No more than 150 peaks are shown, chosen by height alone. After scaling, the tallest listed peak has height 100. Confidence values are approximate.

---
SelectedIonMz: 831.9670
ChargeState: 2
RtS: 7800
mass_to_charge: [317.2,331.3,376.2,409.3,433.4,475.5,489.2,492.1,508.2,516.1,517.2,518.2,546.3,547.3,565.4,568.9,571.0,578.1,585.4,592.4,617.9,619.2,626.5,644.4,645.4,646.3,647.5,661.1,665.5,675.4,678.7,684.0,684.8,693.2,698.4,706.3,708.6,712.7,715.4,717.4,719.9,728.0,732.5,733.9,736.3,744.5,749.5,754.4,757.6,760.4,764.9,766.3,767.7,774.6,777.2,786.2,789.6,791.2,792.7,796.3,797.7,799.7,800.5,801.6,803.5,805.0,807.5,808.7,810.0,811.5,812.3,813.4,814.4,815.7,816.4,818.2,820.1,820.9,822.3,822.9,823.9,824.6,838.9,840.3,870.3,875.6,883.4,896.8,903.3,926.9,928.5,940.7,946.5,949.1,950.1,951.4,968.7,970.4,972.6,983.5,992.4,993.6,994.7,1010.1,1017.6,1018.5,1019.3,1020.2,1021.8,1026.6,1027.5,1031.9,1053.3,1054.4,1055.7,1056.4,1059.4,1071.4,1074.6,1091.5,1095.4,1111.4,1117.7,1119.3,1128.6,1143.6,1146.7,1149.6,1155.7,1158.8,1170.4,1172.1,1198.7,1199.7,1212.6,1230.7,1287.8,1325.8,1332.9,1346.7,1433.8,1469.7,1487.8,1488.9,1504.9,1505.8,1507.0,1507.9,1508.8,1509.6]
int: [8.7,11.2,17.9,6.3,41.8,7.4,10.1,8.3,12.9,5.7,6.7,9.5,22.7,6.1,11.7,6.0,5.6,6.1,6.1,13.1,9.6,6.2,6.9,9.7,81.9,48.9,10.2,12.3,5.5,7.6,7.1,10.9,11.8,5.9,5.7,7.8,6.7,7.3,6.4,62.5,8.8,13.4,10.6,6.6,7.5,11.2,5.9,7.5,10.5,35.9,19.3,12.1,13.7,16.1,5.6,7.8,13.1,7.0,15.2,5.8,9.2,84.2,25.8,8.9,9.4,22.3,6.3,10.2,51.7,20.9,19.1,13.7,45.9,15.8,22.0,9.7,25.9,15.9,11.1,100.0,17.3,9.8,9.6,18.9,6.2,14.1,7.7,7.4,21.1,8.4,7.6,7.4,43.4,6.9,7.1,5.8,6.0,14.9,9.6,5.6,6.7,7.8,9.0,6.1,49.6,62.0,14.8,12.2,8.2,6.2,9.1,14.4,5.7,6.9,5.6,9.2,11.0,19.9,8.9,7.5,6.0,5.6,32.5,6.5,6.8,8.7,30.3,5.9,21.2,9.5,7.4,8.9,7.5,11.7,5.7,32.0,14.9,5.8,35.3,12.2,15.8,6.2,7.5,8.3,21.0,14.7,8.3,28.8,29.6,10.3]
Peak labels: 822.9 is parent-H2O++ | 645.4 is y4+ | 717.4 is b4+ | 1018.5 is b6+ | 1017.6 is y7+ | 946.5 is y6+ | 433.4 is y2+ | 760.4 is y5+ | 1332.9 is y9+ | 1117.7 is b7+ | 1230.7 is b8+ | 1146.7 is y8+ | 546.3 is y3+ | 903.3 is b5+ | 376.2 is y1+ | 1287.8 is b9+ | 1019.3 is b6+ isotope | 331.3 is b1+ | 489.2 is a2+ | 928.5 is y6-H2O+ | 1128.6 is y8-H2O+ | 517.2 is b2+ | 547.3 is y3+ isotope | 1212.6 is b8-H2O+
Proposed peptides:
1. (+229.16)-TWEAWDVIGK(+229.16) [0.99]
Mass error: +0.7 ppm
Explained intensity: 33%
Bond coverage: 9 of 9
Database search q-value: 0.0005
Protein: Tenascin (PAPYR_951, A0ABQ8UT77)
Position in protein: 3055-3064
Species: Paratrimastix pyriformis
Precursor neutral mass: 1661.919 Da
Peptide ends: one end was not made by the enzyme
Order not fixed by the main ion series: none

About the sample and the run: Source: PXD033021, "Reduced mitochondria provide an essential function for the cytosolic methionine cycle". The sample comes from Paratrimastix pyriformis. Conditions of this sample: material: cells; tmt channels: differential centrifugation subcellular fractions (LOPIT). The sample was digested using trypsin. Instrument: Orbitrap Fusion (fragmentation by CID). Fragment masses are of low resolution, good to about 0.5 m/z.